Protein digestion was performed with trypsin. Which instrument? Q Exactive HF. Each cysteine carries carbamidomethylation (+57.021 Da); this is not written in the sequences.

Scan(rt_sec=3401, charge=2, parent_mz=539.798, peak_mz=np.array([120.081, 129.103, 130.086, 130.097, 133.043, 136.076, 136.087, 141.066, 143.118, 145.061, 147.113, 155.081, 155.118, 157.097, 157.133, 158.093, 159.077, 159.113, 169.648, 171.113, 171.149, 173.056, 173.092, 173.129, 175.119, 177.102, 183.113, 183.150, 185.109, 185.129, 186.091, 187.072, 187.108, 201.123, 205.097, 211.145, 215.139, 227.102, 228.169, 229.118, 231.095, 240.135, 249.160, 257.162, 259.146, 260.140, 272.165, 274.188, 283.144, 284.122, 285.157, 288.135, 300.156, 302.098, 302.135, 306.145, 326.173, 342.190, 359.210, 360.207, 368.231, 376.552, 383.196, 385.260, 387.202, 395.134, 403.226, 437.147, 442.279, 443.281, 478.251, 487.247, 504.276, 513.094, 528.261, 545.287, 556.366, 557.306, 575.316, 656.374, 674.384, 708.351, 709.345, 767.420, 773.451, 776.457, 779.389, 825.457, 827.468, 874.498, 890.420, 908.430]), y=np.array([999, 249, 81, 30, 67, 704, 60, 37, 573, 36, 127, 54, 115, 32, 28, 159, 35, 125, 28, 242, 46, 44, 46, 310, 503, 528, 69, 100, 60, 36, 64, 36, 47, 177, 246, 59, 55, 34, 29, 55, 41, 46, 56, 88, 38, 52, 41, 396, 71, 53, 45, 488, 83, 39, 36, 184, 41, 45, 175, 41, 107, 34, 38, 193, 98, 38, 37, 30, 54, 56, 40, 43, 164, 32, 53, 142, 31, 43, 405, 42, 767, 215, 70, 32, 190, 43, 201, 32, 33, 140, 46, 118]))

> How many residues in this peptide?
Residue count: 10.

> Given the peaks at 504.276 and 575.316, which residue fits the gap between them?
Gap of 71.040 observed, consistent with residue mass 71.037 for alanine (A).

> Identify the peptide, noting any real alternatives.
- GFTVVATEVR (prob. 99%)

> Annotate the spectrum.
120.081 Imm-F; 155.081 internal AT-H2O; 158.093 y1-NH3; 173.092 internal AT; 173.129 internal TV-CO; 175.119 y1; 177.102 a2; 183.113 internal TV-H2O; 201.123 internal TV; 205.097 b2; 229.118 internal EV; 231.095 internal TE; 257.162 y2-NH3; 274.188 y2; 284.122 internal ATE-H2O; 288.135 b3-H2O; 302.135 internal ATE; 306.145 b3; 387.202 b4-H2O; 403.226 y3; 487.247 y4-NH3; 504.276 b5; 557.306 b6-H2O; 575.316 b6; 656.374 y6-H2O; 674.384 y6; 773.451 y7; 874.498 y8
Further peaks fit a co-eluting peptide: GLEAYCPLR, charge 2, m/z 539.77; its peaks: 171.113 b2; 300.156 b3; 545.287 y4; 708.351 y5; 779.389 y6; 908.430 y7